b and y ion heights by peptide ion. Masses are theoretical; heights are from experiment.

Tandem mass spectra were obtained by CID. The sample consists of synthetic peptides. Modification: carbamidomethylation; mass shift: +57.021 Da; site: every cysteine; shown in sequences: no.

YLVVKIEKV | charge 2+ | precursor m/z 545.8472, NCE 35
    246.181:9.0 (y2)
    277.155:69.0 (b2)
    308.705:1.0 (y5 2+)
    358.239:3.0 (y6 2+)
    358.739:1.0 (b6 2+)
    375.224:4.0 (y3)
    376.223:27.0 (b3)
    407.773:41.0 (y7 2+)
    464.315:20.0 (y8 2+)
    475.292:8.0 (b4)
    487.308:19.0 (b8 2+)
    488.308:22.0 (y4)
    603.386:2.0 (b5)
    616.403:29.0 (y5)
    715.471:59.0 (y6)
    716.471:24.0 (b6)
    814.540:100.0 (y7)
    845.513:18.0 (b7)
    927.624:4.0 (y8)
    973.608:4.0 (b8)

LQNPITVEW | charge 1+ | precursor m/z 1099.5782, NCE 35
    356.193:3.0 (b3)
    453.246:2.0 (b4)
    566.330:8.0 (b5)
    667.377:16.0 (b6)
    744.393:47.0 (y6)
    766.446:100.0 (b7)
    858.436:20.0 (y7)
    895.488:41.0 (b8)

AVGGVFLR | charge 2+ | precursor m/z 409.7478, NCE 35
    171.113:25.0 (b2)
    175.119:2.0 (y1)
    228.134:2.0 (b3)
    285.156:4.0 (b4)
    288.203:2.0 (y2)
    324.695:2.0 (y6 2+)
    374.229:4.0 (y7 2+)
    384.224:14.0 (b5)
    435.271:22.0 (y3)
    531.293:1.0 (b6)
    534.340:4.0 (y4)
    591.361:4.0 (y5)
    644.377:2.0 (b7)
    648.383:100.0 (y6)

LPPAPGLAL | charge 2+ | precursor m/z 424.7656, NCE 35
    132.102:14.0 (y1)
    203.139:21.0 (y2)
    211.144:2.0 (b2)
    316.223:5.0 (y3)
    373.245:2.0 (y4)
    379.234:83.0 (b4)
    470.297:100.0 (y5)
    476.287:2.0 (b5)
    533.308:1.0 (b6)
    638.387:2.0 (y7)
    646.392:44.0 (b7)
    717.429:76.0 (b8)
    735.440:1.0 (y8)

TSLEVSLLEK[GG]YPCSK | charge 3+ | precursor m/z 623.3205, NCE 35
    189.087:6.0 (b2)
    246.118:1.0 (y4 2+)
    302.171:2.0 (b3)
    327.649:1.0 (y5 2+)
    394.175:2.0 (y3)
    431.214:8.0 (b4)
    448.718:12.0 (y6 2+)
    491.228:41.0 (y4)
    513.240:11.0 (y7 2+)
    530.282:5.0 (b5)
    569.782:16.0 (y8 2+)
    607.835:4.0 (b10 2+)
    617.314:2.0 (b6)
    654.292:17.0 (y5)
    669.840:22.0 (y10 2+)
    689.367:5.0 (b11 2+)
    719.374:47.0 (y11 2+)
    730.398:4.0 (b7)
    737.893:3.0 (b12 2+)
    783.895:48.0 (y12 2+)
    840.437:100.0 (y13 2+)
    843.482:5.0 (b8)
    861.424:2.0 (b14 2+)
    883.953:22.0 (y14 2+)
    896.429:4.0 (y6)
    972.525:2.0 (b9)
    1025.472:5.0 (y7)
    1138.556:1.0 (y8)

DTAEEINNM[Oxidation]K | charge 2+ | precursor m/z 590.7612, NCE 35
    217.082:12.0 (b2)
    288.119:10.0 (b3)
    294.148:9.0 (y2)
    382.684:2.0 (y6 2+)
    408.191:30.0 (y3)
    417.162:28.0 (b4)
    447.205:10.0 (y7 2+)
    482.724:68.0 (y8 2+)
    522.234:100.0 (y4)
    533.248:21.0 (y9 2+)
    546.204:49.0 (b5)
    635.318:68.0 (y5)
    659.288:50.0 (b6)
    764.361:81.0 (y6)
    773.331:16.0 (b7)
    887.374:4.0 (b8)
    893.403:42.0 (y7)
    964.440:24.0 (y8)
    1034.410:8.0 (b9)

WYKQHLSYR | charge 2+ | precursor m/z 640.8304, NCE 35
    338.182:7.0 (y2)
    350.150:14.0 (b2)
    402.212:4.0 (y6 2+)
    425.214:36.0 (y3)
    466.259:74.0 (y7 2+)
    472.243:3.0 (b7 2+)
    478.245:7.0 (b3)
    538.298:33.0 (y4)
    547.791:44.0 (y8 2+)
    553.775:4.0 (b8 2+)
    606.303:38.0 (b4)
    675.357:83.0 (y5)
    743.362:11.0 (b5)
    803.416:100.0 (y6)
    856.446:21.0 (b6)
    931.511:60.0 (y7)
    943.478:4.0 (b7)
    1094.574:4.0 (y8)
    1106.542:6.0 (b8)

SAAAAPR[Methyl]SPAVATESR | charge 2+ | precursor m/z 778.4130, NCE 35
    230.114:3.0 (b3)
    262.151:34.0 (y2)
    301.151:5.0 (b4)
    372.188:8.0 (b5)
    391.194:2.0 (y3)
    447.743:2.0 (b10 2+)
    469.241:3.0 (b6)
    492.241:7.0 (y4)
    497.277:3.0 (b11 2+)
    563.278:7.0 (y5)
    583.320:3.0 (b13 2+)
    592.823:14.0 (y11 2+)
    628.341:9.0 (y12 2+)
    639.357:9.0 (b7)
    647.841:2.0 (b14 2+)
    662.347:4.0 (y6)
    663.860:9.0 (y13 2+)
    691.357:6.0 (b15 2+)
    699.378:4.0 (y14 2+)
    726.389:8.0 (b8)
    733.384:8.0 (y7)
    734.897:9.0 (y15 2+)
    830.437:36.0 (y8)
    894.479:10.0 (b10)
    917.469:41.0 (y9)
    993.548:21.0 (b11)
    1064.585:25.0 (b12)
    1165.632:11.0 (b13)
    1184.638:2.0 (y11)
    1294.675:100.0 (b14)
    1381.707:12.0 (b15)

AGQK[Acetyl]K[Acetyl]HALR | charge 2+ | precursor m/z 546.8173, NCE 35
    175.119:14.0 (y1)
    257.124:7.0 (b3)
    288.203:27.0 (y2)
    299.171:6.0 (b5 2+)
    359.240:48.0 (y3)
    367.701:1.0 (b6 2+)
    403.219:1.0 (b7 2+)
    418.759:23.0 (y6 2+)
    427.230:21.0 (b4)
    459.761:9.0 (b8 2+)
    482.788:29.0 (y7 2+)
    496.299:100.0 (y4)
    511.299:50.0 (y8 2+)
    597.336:22.0 (b5)
    666.405:68.0 (y5)
    734.394:36.0 (b6)
    805.432:30.0 (b7)
    836.510:35.0 (y6)
    918.516:36.0 (b8)
    964.569:6.0 (y7)

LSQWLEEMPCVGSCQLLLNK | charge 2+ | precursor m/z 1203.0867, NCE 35
    374.240:2.0 (y3)
    487.324:3.0 (y4)
    515.261:2.0 (b4)
    600.408:2.0 (y5)
    628.345:3.0 (b5)
    728.466:1.0 (y6)
    757.388:4.0 (b6)
    886.430:12.0 (b7)
    888.497:4.0 (y7)
    889.418:2.0 (y15 2+)
    975.529:4.0 (y8)
    1017.471:23.0 (b8)
    1032.551:24.0 (y9)
    1038.999:2.0 (y17 2+)
    1103.029:2.0 (y18 2+)
    1114.524:1.0 (b9)
    1131.619:4.0 (y10)
    1274.554:1.0 (b10)
    1291.650:3.0 (y11)
    1373.623:10.0 (b11)
    1388.703:100.0 (y12)
    1430.644:1.0 (b12)
    1519.743:19.0 (y13)
    1648.786:8.0 (y14)
    1777.828:7.0 (y15)
    1890.912:2.0 (y16)
    1918.850:2.0 (b16)

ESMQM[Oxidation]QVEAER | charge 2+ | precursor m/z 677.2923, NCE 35
    302.158:1.0 (y5 2+)
    304.162:13.0 (y2)
    348.122:2.0 (b3)
    375.199:44.0 (y3)
    476.181:3.0 (b4)
    504.241:100.0 (y4)
    569.255:25.0 (y9 2+)
    603.310:31.0 (y5)
    623.216:5.0 (b5)
    731.368:28.0 (y6)
    751.275:3.0 (b6)
    850.343:12.0 (b7)
    878.404:35.0 (y7)
    979.386:6.0 (b8)
    1006.462:9.0 (y8)
    1050.423:3.0 (b9)
    1179.466:6.0 (b10)
    1224.535:2.0 (y10)